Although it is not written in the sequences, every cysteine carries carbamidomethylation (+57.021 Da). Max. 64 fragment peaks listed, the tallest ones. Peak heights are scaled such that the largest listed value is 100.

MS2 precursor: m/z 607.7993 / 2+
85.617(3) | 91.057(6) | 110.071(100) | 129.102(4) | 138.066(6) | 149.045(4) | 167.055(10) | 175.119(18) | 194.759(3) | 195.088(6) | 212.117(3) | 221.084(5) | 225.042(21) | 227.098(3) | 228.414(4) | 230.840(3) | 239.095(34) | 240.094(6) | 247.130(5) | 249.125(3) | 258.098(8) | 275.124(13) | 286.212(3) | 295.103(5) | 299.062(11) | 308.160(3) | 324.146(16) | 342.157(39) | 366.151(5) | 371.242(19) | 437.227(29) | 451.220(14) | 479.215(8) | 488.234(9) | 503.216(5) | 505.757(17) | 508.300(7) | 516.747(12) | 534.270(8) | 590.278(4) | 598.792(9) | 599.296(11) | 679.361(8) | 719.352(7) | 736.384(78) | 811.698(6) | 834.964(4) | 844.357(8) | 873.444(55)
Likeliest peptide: FGHHGGNHPVR, probability 99%
Modified residues: none
Molecular formula: C53H75N21O13
Monoisotopic mass: 1213.5853 Da
Error: -1.0 ppm
Explained intensity: 72%
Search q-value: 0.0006
Observed mass: 1213.584 Da
Stretches of unproven order: G6-N7, P9-V10
Fragment ions:
Imm-H 110.07
y1+ 175.12
GH internal 195.09
HH-CO internal 247.13
HH internal 275.12
b3-H2O+ 324.15
b3+ 342.16
HGGN internal 366.15
y3+ 371.24
y8++ 437.23
a4+ 451.22
b4+ 479.22
y9++ 505.76
y4+ 508.30
y10++ 534.27
prec-H2O++ 598.79
prec-H2O++ 13C 599.30
y6+ 679.36
y7-NH3+ 719.35
y7+ 736.38
b8+ 844.36
y8+ 873.44

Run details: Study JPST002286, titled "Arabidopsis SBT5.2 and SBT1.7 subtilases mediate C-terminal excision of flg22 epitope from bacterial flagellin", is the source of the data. Sample details: organism: Arabidopsis thaliana; strain: Columbia; material: leaf apoplastic fluid; genotype: wild type; extract: Lys-C/trypsin digest. Protease: trypsin. These are HCD spectra acquired on Q Exactive.